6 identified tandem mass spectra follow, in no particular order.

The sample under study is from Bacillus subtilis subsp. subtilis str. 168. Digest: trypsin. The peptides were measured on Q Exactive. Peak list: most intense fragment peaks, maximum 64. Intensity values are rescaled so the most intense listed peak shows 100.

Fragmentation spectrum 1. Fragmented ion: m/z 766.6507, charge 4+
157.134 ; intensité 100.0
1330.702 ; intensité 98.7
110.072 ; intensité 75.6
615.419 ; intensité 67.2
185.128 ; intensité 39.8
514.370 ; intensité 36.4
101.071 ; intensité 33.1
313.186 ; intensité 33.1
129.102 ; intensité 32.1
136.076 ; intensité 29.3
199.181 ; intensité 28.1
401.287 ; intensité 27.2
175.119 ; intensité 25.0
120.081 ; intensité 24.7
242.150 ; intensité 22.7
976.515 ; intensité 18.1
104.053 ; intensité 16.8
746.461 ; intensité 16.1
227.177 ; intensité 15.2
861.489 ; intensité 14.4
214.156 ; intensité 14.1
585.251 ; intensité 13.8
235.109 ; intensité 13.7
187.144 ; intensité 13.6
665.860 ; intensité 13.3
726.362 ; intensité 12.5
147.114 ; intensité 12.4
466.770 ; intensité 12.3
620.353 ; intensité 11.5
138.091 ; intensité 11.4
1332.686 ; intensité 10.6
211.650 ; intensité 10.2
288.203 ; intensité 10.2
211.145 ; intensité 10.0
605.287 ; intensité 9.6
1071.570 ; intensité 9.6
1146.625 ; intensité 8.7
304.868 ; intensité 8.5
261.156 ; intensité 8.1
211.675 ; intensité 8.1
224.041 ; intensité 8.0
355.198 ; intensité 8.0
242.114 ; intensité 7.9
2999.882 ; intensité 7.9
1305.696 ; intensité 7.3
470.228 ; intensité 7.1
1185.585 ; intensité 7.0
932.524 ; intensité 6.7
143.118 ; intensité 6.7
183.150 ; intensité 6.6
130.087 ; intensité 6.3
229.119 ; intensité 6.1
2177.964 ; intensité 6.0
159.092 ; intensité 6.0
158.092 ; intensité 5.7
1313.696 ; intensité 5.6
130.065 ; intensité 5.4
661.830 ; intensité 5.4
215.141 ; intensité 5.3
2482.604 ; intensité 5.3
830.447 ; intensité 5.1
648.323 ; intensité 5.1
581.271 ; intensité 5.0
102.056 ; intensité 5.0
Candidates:
1. ALQILEEHGLTYEHVPSGIDDMTIILR [probable, 90%]
Matched peaks: imm. Q at 101.071; imm. E at 102.056; imm. M at 104.053; imm. H at 110.072; imm. Y at 136.076; a_2 at 157.134; y_1-NH3 at 158.092; y_1 at 175.119; b_2 at 185.128; internal LT-CO at 187.144; internal IL-CO at 199.181; internal LQ-CO at 214.156; internal LT at 215.141; internal IL at 227.177; internal ID at 229.119; internal PSG at 242.114; internal LQ at 242.150; y_2 at 288.203; b_3 at 313.186; internal PSGI at 355.198; y_3 at 401.287; internal PSGID at 470.228; y_4 at 514.370; internal PSGIDD at 585.251; y_5 at 615.419; y_12^2+ at 665.860; y_6 at 746.461; y_7 at 861.489; y_8 at 976.515; y_10 at 1146.625; y_12 at 1330.702

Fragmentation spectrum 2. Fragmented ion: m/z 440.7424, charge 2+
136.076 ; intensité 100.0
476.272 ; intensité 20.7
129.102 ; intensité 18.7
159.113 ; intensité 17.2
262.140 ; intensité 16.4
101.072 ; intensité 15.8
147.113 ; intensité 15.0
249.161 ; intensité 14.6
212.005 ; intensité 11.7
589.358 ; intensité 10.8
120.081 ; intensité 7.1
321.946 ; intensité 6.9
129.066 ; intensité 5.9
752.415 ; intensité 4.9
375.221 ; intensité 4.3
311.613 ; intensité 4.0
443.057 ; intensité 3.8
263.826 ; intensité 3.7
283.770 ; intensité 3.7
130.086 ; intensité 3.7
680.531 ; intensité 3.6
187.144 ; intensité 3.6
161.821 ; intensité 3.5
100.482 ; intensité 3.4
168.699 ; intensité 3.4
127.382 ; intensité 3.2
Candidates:
1. GAYLTLDK [confident, 99%]
Matched peaks: a_2 at 101.072; b_2 at 129.066; y_1-H2O at 129.102; y_1-NH3 at 130.086; imm. Y at 136.076; y_1 at 147.113; y_2 at 262.140; y_3 at 375.221; y_4 at 476.272; y_5 at 589.358; y_6 at 752.415

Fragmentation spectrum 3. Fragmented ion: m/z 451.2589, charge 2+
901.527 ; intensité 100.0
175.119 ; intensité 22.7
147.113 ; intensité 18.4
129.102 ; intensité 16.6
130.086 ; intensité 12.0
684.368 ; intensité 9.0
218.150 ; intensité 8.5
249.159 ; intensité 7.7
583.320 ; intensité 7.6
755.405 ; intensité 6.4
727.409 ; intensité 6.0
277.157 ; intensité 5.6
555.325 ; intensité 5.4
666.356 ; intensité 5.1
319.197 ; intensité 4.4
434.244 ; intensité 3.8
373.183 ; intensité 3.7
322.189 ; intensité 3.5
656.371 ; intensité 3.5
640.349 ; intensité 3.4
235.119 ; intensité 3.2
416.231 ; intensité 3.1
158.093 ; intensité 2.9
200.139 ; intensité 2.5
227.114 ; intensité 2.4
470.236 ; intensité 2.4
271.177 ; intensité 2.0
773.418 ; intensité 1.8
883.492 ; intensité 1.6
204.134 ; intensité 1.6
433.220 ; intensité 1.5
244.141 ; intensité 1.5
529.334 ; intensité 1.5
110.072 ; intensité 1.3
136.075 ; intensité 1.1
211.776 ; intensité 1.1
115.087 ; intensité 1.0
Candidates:
1. SREPITAK [confident, 99%]
Matched peaks: y_1-H2O at 129.102; y_1-NH3 at 130.086; y_1 at 147.113; y_2-H2O at 200.139; y_2 at 218.150; b_2-NH3 at 227.114; b_2 at 244.141; y_3 at 319.197; b_3 at 373.183; b_4 at 470.236; y_5 at 529.334; a_5 at 555.325; b_5 at 583.320; a_6 at 656.371; b_6-H2O at 666.356; b_6 at 684.368; a_7 at 727.409; b_7 at 755.405

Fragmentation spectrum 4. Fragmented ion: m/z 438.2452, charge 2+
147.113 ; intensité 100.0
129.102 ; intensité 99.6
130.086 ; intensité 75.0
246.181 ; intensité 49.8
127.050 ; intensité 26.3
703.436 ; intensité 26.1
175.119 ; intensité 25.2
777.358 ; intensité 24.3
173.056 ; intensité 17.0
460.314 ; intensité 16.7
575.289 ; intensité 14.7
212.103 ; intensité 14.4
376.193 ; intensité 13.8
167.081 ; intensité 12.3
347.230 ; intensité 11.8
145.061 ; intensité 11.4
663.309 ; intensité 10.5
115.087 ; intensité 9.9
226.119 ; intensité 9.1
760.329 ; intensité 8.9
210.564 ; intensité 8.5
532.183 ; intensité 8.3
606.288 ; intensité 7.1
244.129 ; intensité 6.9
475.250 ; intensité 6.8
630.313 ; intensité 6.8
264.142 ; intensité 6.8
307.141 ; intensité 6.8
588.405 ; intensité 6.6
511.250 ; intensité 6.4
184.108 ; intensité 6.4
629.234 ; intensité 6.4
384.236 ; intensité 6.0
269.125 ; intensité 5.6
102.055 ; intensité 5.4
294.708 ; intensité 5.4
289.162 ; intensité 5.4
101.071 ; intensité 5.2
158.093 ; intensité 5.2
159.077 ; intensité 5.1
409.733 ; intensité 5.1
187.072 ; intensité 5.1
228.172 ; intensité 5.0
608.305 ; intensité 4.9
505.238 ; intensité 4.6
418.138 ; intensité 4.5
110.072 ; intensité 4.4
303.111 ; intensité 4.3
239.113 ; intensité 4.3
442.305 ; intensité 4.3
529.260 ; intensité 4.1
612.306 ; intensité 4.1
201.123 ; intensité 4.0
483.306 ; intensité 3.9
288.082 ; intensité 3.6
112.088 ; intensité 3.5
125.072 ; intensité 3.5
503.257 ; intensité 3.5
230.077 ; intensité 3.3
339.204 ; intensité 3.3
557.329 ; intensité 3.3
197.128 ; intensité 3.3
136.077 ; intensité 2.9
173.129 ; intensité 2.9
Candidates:
1. GDDKLTVK [confident, 99%]
Matched peaks: y_1-H2O at 129.102; y_1-NH3 at 130.086; a_2 at 145.061; y_1 at 147.113; b_2 at 173.056; internal TV-CO at 173.129; internal TV at 201.123; y_2-H2O at 228.172; internal DK at 244.129; y_2 at 246.181; b_3 at 288.082; y_5^2+ at 294.708; b_6-NH3^2+ at 307.141; y_3 at 347.230; y_7^2+ at 409.733; y_4-H2O at 442.305; y_4 at 460.314; b_5-H2O at 511.250; b_5 at 529.260; y_5 at 588.405; b_6-H2O at 612.306; b_6 at 630.313; y_6 at 703.436

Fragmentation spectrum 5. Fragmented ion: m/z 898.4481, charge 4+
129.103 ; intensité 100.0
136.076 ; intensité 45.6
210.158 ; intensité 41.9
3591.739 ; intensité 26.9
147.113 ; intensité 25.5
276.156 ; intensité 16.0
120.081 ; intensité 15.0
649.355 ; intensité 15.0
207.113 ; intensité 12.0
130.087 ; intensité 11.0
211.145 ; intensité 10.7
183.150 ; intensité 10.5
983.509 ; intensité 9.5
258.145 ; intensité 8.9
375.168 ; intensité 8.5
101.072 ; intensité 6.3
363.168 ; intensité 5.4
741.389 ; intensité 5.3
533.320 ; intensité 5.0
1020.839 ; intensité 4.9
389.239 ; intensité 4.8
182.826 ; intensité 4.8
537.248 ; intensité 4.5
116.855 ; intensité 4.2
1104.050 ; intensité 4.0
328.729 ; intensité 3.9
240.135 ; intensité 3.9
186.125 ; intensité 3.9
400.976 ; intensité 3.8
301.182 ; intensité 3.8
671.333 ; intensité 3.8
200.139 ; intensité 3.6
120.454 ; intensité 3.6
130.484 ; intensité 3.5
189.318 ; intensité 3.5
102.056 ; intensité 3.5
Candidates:
1. [Gln->pyro-Glu]-QAGYKPIIESGKEQANLFYEYEDERFLIEK [probable, 90%]
Matched peaks: imm. Q at 101.072; imm. E at 102.056; imm. F at 120.081; y_1-H2O at 129.103; y_1-NH3 at 130.087; imm. Y at 136.076; y_1 at 147.113; y_2-H2O at 258.145; y_2 at 276.156; y_3 at 389.239; y_10^2+ at 671.333; b_7 at 741.389; b_9 at 983.509; y_25^3+ at 1020.839; y_17^2+ at 1104.050

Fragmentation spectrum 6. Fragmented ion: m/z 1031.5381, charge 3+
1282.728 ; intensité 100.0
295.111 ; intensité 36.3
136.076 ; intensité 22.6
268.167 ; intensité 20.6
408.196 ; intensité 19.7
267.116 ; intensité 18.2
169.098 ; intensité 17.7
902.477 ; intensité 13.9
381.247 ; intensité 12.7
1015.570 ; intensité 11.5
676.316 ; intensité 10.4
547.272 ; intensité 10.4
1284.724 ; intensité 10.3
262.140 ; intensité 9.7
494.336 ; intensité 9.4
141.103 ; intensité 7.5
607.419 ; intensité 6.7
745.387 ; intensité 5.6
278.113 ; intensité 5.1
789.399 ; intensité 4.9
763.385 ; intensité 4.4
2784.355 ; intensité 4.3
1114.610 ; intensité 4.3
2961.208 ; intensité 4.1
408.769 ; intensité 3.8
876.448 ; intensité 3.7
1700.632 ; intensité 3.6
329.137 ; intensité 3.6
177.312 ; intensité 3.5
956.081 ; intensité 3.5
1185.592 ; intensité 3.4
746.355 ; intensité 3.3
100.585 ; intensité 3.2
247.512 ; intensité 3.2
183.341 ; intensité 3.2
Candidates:
1. MYILNQLGQANTSYNVPAVLLLEGEVDK [probable, 90%]
Matched peaks: imm. Y at 136.076; internal PA-CO at 141.103; internal PA at 169.098; y_2 at 262.140; a_2 at 267.116; internal VPA at 268.167; internal YN at 278.113; b_2 at 295.111; internal PAVL at 381.247; b_3 at 408.196; internal PAVLL at 494.336; y_5 at 547.272; internal PAVLLL at 607.419; y_6 at 676.316; b_6-NH3 at 746.355; b_6 at 763.385; y_7 at 789.399; y_8 at 902.477; y_9 at 1015.570; y_12 at 1282.728